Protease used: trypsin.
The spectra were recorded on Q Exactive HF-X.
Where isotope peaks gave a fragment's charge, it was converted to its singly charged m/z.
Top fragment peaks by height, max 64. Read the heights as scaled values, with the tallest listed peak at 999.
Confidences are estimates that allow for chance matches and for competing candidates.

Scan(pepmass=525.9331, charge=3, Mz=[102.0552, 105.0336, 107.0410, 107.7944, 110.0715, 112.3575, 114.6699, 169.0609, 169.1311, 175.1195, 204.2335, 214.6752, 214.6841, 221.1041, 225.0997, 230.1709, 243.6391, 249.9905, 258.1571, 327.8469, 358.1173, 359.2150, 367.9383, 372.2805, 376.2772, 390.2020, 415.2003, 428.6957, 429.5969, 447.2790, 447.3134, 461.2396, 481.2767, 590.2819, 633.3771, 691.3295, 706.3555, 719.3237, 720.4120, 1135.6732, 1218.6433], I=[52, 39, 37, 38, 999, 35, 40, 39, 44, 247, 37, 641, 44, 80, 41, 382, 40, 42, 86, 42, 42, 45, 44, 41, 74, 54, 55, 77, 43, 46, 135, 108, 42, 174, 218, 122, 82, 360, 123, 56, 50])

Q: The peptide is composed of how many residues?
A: 10 residues.

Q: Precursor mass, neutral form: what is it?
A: (m/z − 1.00728) × 3 = 1574.777 Da.

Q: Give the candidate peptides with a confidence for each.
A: (tmt)-EAC(cam)EHSGEAK(tmt) [almost certain]

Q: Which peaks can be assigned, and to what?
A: y1 = 376.2772; y2 = 447.3134; y4 = 633.3771; y5 = 720.4120; b1 = 359.2150; b3 = 590.2819; b4 = 719.3237; b5^2+ = 428.6957; a4 = 691.3295; int. HS = 225.0997; E immonium = 102.0552; H immonium = 110.0715; whole tag = 230.1709

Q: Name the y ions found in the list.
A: y1, y2, y4 and y5.

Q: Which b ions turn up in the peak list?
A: b1, b3, b4 and b5.

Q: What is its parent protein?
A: Single-stranded DNA-binding protein 4 (SSBP4, Q9BWG4), residues 79 to 88.

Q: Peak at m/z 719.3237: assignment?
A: Peak at m/z 719.3237, assigned b4: the first 4 residues (EACE), charge 1+.